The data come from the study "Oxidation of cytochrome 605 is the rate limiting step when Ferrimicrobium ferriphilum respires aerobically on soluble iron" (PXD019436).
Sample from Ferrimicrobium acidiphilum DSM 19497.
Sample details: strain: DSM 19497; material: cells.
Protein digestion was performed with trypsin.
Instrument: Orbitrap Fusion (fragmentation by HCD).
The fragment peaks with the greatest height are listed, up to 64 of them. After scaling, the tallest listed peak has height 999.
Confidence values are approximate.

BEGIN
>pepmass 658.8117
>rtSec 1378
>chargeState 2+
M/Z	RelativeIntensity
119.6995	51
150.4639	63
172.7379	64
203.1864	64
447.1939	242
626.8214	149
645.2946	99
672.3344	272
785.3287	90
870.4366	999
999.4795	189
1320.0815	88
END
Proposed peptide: LGM(+15.99)EPTPSDTPR
Match probability: 0.85
Modifications: oxidation on M3
Elemental formula: C54H89N15O21S
Precursor mass error: +0.8 ppm
Matched intensity: 76%
Taxon: Ferrimicrobium acidiphilum
Observed mass: 1315.609 Da
Peptide ends: one end was not made by the enzyme
Fragment annotation: y_6 = 672.3344; y_8 = 870.4366; y_9 = 999.4795; b_4 = 447.1939; b_6 = 645.2946